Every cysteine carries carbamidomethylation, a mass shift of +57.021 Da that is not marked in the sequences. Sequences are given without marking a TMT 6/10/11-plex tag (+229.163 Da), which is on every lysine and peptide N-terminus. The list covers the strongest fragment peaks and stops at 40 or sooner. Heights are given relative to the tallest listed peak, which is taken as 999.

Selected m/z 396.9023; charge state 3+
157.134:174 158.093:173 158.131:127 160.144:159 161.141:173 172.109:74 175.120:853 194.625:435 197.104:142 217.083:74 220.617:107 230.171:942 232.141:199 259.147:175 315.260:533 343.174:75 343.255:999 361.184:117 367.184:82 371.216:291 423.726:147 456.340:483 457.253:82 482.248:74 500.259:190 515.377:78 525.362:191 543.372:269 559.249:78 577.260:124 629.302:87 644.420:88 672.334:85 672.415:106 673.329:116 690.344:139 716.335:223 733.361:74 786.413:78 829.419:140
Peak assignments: {"175.120": "y1 +R", "194.625": "y3 2+ +GR", "259.147": "y4 2+ +E", "733.361": "y6 +SE", "367.184": "y6 2+", "423.726": "y7 2+ +L", "343.255": "b1 +I", "456.340": "b2 +L", "543.372": "b3 +S", "672.415": "b4 +E", "158.093": "y1-NH3", "371.216": "y3-NH3", "500.259": "y4-NH3", "629.302": "y5-NH3", "716.335": "y6-NH3", "829.419": "y7-NH3", "525.362": "b3-H2O", "315.260": "a1", "515.377": "a3", "644.420": "a4", "217.083": "internal SE", "343.174": "internal EGR", "230.171": "cleaved tag"}
Suggested sequence: ILSEEGRR
Match probability: 99%
PTMs: only the fixed ones; Theoretical neutral mass: 1187.6825 Da; Mass error: +2.1 ppm; Cleavages seen: 6 of 7; Protein: Voltage-gated potassium channel subunit beta-2 (Kcnab2, P62482); Taxon: Mus musculus; Measured neutral mass: 1187.685 Da

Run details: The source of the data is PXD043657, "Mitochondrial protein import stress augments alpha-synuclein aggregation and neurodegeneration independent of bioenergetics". The sample was obtained from Mus musculus. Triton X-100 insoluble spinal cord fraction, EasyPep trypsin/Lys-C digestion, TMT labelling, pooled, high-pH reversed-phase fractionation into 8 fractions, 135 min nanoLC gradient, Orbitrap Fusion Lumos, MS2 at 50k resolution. Recorded for this sample: material: spinal cord, Triton X-100 insoluble fraction; extract: 0.5% Triton X-100 insoluble fraction. Proteins were subjected to digestion with trypsin. Instrument for these spectra: Orbitrap Fusion Lumos.